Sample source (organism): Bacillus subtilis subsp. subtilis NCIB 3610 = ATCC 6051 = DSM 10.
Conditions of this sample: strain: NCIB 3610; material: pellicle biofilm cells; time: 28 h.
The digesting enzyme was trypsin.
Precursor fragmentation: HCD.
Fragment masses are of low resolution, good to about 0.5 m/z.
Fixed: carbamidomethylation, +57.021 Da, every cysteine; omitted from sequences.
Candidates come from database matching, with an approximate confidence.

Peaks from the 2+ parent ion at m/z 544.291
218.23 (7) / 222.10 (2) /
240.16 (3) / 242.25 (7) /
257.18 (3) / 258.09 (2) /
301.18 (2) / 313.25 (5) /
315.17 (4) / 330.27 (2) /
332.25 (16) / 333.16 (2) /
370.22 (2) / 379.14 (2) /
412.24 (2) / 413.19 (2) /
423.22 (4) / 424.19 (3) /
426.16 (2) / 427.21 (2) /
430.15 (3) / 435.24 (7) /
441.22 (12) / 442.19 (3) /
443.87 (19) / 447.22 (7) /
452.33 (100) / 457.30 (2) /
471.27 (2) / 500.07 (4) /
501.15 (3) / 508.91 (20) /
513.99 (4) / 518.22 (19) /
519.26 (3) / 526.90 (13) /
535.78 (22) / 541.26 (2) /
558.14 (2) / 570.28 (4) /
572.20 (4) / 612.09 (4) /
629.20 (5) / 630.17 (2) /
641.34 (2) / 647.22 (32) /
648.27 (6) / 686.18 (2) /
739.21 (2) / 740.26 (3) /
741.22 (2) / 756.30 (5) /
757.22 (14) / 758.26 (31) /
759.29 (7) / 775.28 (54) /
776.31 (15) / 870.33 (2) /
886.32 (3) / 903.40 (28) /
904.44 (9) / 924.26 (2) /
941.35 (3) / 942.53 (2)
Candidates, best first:
1) ALKQEADNAK	99%
Modified residues: none; Calculated mass: 1086.5669 Da; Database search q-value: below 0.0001; Protein match: Fructosamine deglycase FrlB (frlB, O32157); Species: Bacillus subtilis; Observed mass: 1086.567 Da; Stretches of unproven order: none
Peaks accounted for: 218.23 y2; 332.25 y3; 447.22 y4; 518.22 y5; 647.22 y6; 775.28 y7; 903.40 y8; 452.33 y8++; 508.91 y9++; 313.25 b3; 441.22 b4; 570.28 b5; 641.34 b6; 756.30 b7; 870.33 b8; 941.35 b9; 430.15 y4-NH3; 629.20 y6-H2O; 757.22 y7-H2O; 758.26 y7-NH3; 886.32 y8-NH3; 423.22 b4-H2O; 442.19 b4 M+1; 519.26 y5 M+1; 648.27 y6 M+1; 759.29 y7-NH3 M+1; 776.31 y7 M+1; 904.44 y8 M+1; 942.53 b9 M+1